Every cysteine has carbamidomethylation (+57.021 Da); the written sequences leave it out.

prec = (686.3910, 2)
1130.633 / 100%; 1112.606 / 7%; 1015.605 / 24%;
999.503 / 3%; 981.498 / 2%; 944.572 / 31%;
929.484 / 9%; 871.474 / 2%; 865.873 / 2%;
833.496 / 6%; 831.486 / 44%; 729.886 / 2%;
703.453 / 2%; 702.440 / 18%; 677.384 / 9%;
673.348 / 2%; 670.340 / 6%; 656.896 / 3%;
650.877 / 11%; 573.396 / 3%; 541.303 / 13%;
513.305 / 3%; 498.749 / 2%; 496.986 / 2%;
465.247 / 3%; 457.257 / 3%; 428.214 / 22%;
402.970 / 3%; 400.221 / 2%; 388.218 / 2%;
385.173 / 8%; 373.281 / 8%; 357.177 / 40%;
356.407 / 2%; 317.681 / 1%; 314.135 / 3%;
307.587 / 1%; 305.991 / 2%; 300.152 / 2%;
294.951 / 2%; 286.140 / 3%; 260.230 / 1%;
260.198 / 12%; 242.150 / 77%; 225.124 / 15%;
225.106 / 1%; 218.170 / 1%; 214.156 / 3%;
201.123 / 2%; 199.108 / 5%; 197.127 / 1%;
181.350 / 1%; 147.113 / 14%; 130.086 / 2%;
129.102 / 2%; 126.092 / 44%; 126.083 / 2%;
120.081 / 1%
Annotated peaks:
mz,ion
147.11,y1
260.20,y2
373.28,y3
573.40,y5
702.44,y6
831.49,y7
944.57,y8
1015.61,y9
1130.63,y10
242.15,b2
357.18,b3
428.21,b4
541.30,b5
670.34,b6
999.50,b9
129.10,y1-H2O
130.09,y1-NH3
225.12,b2-NH3
981.50,b9-H2O
214.16,a2
400.22,a4
513.31,a5
677.38,p-H2O(2+)
201.12,internal SL
Candidate: (+42.01)-AKDALEESLLLK (95%)
PTMs: acetylation on the N-terminus; Theoretical neutral mass: 1370.7657 Da; Precursor error: +1.3 ppm; Bonds covered: 9 of 11; Order not shown by the fragments: A1-K2, S8-L9

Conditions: The sample comes from Homo sapiens. Peptides were generated by digestion with trypsin. Fragmented by HCD.